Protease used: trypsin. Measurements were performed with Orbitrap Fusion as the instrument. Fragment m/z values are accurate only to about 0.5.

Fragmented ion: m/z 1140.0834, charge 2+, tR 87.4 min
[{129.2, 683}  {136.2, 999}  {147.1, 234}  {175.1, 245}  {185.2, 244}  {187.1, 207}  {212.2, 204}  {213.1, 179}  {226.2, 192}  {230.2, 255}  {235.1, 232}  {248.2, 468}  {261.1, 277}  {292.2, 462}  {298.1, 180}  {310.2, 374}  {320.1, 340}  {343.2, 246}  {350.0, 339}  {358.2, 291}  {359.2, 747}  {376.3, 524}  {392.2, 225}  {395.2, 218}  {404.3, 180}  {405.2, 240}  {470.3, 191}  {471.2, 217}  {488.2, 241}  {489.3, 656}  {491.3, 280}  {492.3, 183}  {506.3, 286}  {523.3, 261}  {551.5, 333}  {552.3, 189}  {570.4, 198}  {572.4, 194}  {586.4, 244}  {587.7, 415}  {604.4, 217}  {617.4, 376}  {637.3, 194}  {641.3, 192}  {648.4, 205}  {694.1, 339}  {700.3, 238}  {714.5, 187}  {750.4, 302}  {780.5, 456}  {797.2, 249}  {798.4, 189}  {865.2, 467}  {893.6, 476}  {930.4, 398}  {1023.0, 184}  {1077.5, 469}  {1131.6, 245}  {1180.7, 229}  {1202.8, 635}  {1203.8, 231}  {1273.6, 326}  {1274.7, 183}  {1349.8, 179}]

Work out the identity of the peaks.
mz,ion
147.1,y1 +K
248.2,y2 +T
376.3,y3 +Q
489.3,y4 +I
617.4,y5 +Q
780.5,y6 +Y
893.6,y7 +L
1202.8,y10 +PVI
1349.8,y11 +F
187.1,b2 +GE
350.0,b3 +Y
930.4,b8
1077.5,b9 +F
1273.6,b11 +PV
694.1,b12^2 +I
750.4,b13^2 +L
129.2,y1-18
230.2,y2-18
358.2,y3-18
506.3,b5-18
797.2,y13^2 or b7-18
136.2,immonium Y
1203.8,y10 isotope
1274.7,b11 isotope

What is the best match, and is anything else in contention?
- GEYSSYKDFPVILYQIQTK (0.99)

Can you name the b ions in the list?
b2, b3, b8, b9, b11, b12 and b13.